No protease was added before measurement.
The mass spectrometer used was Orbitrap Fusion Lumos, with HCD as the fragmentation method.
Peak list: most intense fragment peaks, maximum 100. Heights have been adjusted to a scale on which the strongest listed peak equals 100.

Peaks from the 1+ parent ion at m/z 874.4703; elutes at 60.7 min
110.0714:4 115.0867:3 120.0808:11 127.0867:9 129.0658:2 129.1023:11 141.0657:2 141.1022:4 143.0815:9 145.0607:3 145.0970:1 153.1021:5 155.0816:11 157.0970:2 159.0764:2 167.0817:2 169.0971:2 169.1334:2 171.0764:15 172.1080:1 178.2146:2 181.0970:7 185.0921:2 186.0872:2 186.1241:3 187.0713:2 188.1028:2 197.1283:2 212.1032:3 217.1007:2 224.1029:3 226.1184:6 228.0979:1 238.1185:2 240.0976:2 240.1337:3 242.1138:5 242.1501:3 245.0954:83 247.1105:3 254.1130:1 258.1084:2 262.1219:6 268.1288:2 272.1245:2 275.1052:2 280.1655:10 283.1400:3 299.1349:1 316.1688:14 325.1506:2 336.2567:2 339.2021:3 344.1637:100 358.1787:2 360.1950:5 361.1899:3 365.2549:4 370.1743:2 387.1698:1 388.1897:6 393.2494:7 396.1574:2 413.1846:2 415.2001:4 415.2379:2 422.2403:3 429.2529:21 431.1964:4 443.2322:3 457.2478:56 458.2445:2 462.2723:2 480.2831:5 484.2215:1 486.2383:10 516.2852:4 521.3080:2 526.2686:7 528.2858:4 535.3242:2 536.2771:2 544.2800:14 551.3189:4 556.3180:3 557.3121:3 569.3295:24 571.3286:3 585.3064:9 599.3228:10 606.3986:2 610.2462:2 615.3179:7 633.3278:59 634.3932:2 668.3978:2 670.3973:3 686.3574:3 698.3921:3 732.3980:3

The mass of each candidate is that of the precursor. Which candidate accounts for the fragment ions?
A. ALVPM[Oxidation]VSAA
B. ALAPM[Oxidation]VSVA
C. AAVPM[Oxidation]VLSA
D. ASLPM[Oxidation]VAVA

C (AAVPM[Oxidation]VLSA). Tally of matched b and y ions: 1 for A, 2 for B, 9 for C and 3 for D.

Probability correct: 95%
Identified fragments: 115.0867 is a2, 143.0815 is b2, 159.0764 is y2-H2O, 242.1501 is b3, 339.2021 is b4, 422.2403 is b5-CH4SO, 458.2445 is a5, 486.2383 is b5, 521.3080 is b6-CH4SO, 536.2771 is y5, 557.3121 is a6, 569.3295 is y6-CH4SO, 585.3064 is b6, 615.3179 is y6-H2O, 633.3278 is y6, 634.3932 is b7-CH4SO, 668.3978 is y7-CH4SO, 670.3973 is a7, 698.3921 is b7, 732.3980 is y7